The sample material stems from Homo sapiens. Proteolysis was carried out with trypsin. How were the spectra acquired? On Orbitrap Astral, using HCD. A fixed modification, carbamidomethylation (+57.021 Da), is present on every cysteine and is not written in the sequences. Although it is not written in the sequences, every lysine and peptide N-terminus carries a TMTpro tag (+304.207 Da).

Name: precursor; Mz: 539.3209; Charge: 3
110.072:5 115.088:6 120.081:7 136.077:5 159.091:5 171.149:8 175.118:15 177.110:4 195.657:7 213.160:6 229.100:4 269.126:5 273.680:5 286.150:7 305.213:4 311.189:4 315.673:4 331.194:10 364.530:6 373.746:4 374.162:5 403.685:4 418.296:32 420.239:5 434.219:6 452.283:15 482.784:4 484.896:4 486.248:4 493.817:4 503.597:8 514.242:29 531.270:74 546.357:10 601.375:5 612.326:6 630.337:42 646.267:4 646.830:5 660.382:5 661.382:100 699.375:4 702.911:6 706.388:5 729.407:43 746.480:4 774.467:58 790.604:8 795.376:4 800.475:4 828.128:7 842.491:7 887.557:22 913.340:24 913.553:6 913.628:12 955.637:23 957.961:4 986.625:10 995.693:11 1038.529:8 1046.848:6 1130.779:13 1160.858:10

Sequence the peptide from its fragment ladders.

At charge 3+, a precursor m/z of 539.3209 gives a neutral mass of 1614.941 Da.

y ions read from the C-terminal end; the starting point is water plus a proton (19.018):
y1 175.118: +156.100 = R
y3 434.219: +259.101 = perhaps C(+57.02) + V, or M + Q (order unknown)
y4 531.270: +97.051 = P
y5 630.337: +99.067 = V
y6 729.407: +99.070 = V
y7 842.491: +113.084 = L/I
From the end of the y ladder to the whole peptide (MH+): 773.46 = a stretch that the mass alone does not identify

Beginning at a proton (1.007), read the b ions from the N-terminus:
b1 418.296: +417.289 = L/I with the terminal +304.21
b2 546.357: +128.061 = Q
b3 661.382: +115.025 = D
b4 774.467: +113.085 = L/I
b5 887.557: +113.090 = L/I
b6 986.625: +99.068 = V

Partial sequence: LQDLLVVP{259.101}R. Each L may be isoleucine.

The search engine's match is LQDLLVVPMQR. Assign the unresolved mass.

The gap of 259.101 is MQ, calculated 259.099.
The peptide's calculated mass is 1614.945 Da.

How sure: secure, 99%
Annotation:
  175.118 y1
  213.160 LV internal
  229.100 PM internal
  286.150 y2-NH3
  305.213 whole tag
  315.673 y5++
  418.296 b1
  434.219 y3
  514.242 y4-NH3
  531.270 y4
  546.357 b2
  630.337 y5
  661.382 b3
  729.407 y6
  774.467 b4
  842.491 y7
  887.557 b5
  986.625 b6